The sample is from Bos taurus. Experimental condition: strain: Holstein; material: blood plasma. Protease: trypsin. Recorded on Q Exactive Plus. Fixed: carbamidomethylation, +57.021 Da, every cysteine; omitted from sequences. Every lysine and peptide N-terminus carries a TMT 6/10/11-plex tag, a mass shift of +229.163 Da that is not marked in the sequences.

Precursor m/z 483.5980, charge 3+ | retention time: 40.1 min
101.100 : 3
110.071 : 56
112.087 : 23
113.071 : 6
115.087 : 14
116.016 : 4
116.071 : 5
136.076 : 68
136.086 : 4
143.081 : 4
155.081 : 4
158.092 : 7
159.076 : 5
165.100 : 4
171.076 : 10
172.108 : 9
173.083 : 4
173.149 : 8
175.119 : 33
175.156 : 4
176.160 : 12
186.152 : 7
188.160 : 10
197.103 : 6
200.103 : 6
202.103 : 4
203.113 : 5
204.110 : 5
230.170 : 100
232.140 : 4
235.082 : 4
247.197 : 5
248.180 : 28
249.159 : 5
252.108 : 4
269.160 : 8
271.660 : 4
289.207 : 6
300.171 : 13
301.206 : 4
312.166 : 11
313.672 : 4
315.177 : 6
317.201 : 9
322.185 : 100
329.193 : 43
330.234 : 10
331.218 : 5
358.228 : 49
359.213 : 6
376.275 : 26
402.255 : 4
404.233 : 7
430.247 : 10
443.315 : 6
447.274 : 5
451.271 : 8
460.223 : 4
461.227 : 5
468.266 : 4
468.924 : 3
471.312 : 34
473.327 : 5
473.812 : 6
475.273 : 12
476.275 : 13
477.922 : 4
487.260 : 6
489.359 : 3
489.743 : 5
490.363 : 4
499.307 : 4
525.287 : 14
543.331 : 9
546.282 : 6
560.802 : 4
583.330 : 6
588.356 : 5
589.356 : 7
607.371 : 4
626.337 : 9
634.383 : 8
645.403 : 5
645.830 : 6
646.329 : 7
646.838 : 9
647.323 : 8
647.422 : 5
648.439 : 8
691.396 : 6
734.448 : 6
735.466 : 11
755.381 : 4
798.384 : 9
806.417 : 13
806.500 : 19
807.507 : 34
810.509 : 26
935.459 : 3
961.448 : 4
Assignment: QLYGDTGRPGR
Certainty: confident, 99%
Also possible: none
Calculated mass: 1447.7735 Da | Mass error: -0.9 ppm | Matched intensity: 49% | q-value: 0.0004 | Protein: Complement component C8 gamma chain (C8G, A0A3Q1MRQ2) | Position in protein: 251-261 | Species: Bos taurus
What each peak is: immonium R-NH3 at 112.087, immonium Y at 136.076, y1-NH3 at 158.092, y3++ at 165.100, y1 at 175.119, tag ion at 230.170, y2 at 232.140, y5++ at 271.660, y3-NH3 at 312.166, y6-NH3++ at 313.672, internal TGR at 315.177, y6++ at 322.185, y3 at 329.193, a1 at 330.234, b1 at 358.228, a2 at 443.315, y4-NH3 at 468.266, b2 at 471.312, p-NH3+++ at 477.922, y9++ at 489.743, y5-NH3 at 525.287, y10++ at 546.282, b8++ at 560.802, y6-NH3 at 626.337, b4 at 691.396, y8-NH3 at 798.384, b5 at 806.417, y9-NH3 at 961.448